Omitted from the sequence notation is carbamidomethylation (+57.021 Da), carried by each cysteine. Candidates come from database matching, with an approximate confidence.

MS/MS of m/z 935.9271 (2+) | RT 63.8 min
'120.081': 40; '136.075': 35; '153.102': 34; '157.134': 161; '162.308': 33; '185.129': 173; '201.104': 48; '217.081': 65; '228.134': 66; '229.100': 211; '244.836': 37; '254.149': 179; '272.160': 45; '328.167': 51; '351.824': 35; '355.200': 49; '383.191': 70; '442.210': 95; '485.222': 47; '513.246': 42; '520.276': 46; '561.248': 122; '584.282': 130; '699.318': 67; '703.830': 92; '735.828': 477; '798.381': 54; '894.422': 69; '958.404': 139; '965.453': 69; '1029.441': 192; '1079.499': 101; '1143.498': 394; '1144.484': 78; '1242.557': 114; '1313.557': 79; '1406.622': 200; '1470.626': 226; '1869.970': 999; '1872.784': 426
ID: ALSEPMVNACVDVYM(+15.99)R
Confidence in the match: secure, 99%
Modified residues: oxidation on M15
Chemical formula: C78H127N21O26S3
Share of listed intensity explained: 57%
Bonds covered: 11 of 15
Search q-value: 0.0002
Protein: Dynein heavy chain at 16F (Dhc16F, Q9VWZ3)
Taxon: Drosophila melanogaster
Residues whose order the peaks leave open: A1-L2, P5-M6, Y14-R16
Ions assigned:
- immonium Y, 136.075
- a2+, 157.134
- b2+, 185.129
- internal-PM-CO, 201.104
- internal-SE, 217.081
- internal-PM, 229.100
- b3-H2O+, 254.149
- b3+, 272.160
- internal-PMV, 328.167
- b4-H2O+, 383.191
- internal-PMVN, 442.210
- y3+, 485.222
- internal-PMVNA, 513.246
- y4+, 584.282
- y5+, 699.318
- y12-CH4SO++, 703.830
- y12++, 735.828
- y6+, 798.381
- y7+, 958.404
- y8-CH4SO+, 965.453
- y8+, 1029.441
- y9+, 1143.498
- y10+, 1242.557
- y12+, 1470.626

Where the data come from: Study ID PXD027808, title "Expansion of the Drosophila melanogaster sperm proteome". The sample analysed here came from Drosophila melanogaster. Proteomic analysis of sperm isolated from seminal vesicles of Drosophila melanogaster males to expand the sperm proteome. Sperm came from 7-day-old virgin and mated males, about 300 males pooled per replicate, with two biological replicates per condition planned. Sample details: strain: w1118; material: sperm from seminal vesicles; time: 7 days old; medium: cornmeal medium. The peptides come from proteins digested with trypsin. Instrument = Q Exactive.